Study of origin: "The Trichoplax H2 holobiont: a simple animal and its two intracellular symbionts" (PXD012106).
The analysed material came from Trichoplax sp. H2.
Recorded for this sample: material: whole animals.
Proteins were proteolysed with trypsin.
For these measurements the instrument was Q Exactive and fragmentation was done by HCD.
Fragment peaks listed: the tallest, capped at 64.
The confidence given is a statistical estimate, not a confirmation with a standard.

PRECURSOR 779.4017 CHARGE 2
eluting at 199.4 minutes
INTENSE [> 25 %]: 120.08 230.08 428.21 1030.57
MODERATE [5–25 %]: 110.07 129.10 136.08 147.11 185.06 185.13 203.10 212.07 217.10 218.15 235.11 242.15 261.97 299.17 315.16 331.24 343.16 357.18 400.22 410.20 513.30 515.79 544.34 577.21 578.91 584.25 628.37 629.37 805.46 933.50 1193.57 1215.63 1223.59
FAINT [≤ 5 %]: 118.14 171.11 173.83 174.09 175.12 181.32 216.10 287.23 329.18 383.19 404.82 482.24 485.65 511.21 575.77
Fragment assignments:
  147.11 y1 +K
  218.15 y2 +A
  331.24 y3 +L
  544.34 y5 +NV
  805.46 y7 +NF
  1030.57 y9 +PQ
  515.79 y9²⁺
  230.08 b2 +DN
  343.16 b3 +I
  129.10 y1-H2O
  212.07 b2-H2O
  511.21 b5-NH3
  315.16 a3
  171.11 IG internal
  185.13 LA internal
  299.17 IGQ internal
  120.08 immonium F
What it could be:
1) DNIGQPQNFNVLAK (confident)
Chemical formula: C68H108N20O22
Bonds covered: 8 of 13
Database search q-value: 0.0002